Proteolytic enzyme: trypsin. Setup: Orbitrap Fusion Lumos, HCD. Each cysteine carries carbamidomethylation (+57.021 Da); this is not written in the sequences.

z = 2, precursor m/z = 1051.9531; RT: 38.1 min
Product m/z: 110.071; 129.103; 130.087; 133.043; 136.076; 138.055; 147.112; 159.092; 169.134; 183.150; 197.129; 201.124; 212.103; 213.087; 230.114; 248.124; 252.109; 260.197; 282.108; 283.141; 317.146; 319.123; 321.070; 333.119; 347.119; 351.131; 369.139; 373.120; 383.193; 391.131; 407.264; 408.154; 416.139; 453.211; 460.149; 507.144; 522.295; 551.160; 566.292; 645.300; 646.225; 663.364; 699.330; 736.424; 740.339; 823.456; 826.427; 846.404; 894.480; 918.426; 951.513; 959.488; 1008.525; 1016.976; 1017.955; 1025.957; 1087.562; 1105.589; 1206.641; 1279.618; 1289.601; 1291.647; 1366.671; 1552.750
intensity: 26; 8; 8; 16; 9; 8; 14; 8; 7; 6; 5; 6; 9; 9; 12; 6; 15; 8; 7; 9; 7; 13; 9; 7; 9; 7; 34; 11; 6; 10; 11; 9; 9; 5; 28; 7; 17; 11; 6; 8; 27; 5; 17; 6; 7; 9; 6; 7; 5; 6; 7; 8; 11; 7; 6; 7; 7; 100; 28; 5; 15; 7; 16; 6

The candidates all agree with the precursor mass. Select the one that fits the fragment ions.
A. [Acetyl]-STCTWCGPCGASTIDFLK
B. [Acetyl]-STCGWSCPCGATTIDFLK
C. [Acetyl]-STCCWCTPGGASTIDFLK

C = [Acetyl]-STCCWCTPGGASTIDFLK. Matched b and y ion counts: 9 for A, 6 for B and 15 for C.

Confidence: 99%
Fragment ions:
147.11 → y1
260.20 → y2
407.26 → y3
522.30 → y4
736.42 → y6
823.46 → y7
894.48 → y8
951.51 → y9
1008.53 → y10
1105.59 → y11
1206.64 → y12
1366.67 → y13
1552.75 → y14
391.13 → b3
551.16 → b4
129.10 → y1-H2O
130.09 → y1-NH3
1087.56 → y11-H2O
213.09 → b2-H2O
373.12 → b3-H2O
212.10 → internal-PGG
283.14 → internal-PGGA
317.15 → internal-GAST
319.12 → internal-CW-CO
321.07 → internal-CC
347.12 → internal-CW
507.14 → internal-CCW
133.04 → imm C(cam)
159.09 → imm W